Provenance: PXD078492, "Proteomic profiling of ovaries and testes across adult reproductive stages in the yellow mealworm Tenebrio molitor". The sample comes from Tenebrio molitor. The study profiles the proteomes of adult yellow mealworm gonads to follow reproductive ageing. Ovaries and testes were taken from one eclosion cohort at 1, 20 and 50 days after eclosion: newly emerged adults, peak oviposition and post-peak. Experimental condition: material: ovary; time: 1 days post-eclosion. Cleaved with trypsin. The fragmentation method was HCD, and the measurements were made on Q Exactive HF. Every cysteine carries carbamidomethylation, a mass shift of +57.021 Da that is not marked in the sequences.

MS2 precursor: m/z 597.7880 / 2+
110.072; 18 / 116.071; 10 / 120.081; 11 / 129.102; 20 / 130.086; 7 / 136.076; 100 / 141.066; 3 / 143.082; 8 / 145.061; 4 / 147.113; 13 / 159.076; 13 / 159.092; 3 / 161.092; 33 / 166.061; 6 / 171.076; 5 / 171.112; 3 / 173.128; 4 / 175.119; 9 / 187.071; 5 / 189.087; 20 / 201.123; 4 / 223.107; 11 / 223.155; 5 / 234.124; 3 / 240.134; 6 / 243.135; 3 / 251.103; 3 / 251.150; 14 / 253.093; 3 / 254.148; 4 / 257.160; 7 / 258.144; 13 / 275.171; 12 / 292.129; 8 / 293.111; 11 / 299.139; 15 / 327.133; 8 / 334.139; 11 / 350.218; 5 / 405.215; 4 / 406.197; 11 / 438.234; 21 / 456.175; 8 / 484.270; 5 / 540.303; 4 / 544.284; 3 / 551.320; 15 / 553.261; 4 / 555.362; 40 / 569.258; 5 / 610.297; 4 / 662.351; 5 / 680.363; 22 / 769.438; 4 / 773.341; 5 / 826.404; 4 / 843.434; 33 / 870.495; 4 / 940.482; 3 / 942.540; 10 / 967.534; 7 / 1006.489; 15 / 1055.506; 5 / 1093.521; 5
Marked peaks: 147.113 [y1 +K], 275.171 [y2 +Q], 438.234 [y3 +Y], 551.320 [y4 +L], 680.363 [y5 +E], 1006.489 [y7 +YY], 1093.521 [y8 +S], 189.087 [b2 +TS], 129.102 [y1-H2O], 130.086 [y1-NH3], 257.160 [y2-H2O], 258.144 [y2-NH3], 662.351 [y5-H2O], 826.404 [y6-NH3], 171.076 [b2-H2O], 334.139 [b3-H2O], 161.092 [a2], 223.107 [int SY-CO], 243.135 [int EL], 251.103 [int SY], 292.129 [int YQ], 293.111 [int YE], 299.139 [int YY-CO], 327.133 [int YY], 405.215 [int LYQ], 406.197 [int YEL], 456.175 [int YYE], 569.258 [int YYEL], 136.076 [imm Y]
Potential peptides:
1) TSYYELYQK (99%)
Elemental formula: C56H79N11O18; Calculated monoisotopic mass: 1193.5605 Da; Share of listed intensity explained: 60%; Neutral mass: 1193.561 Da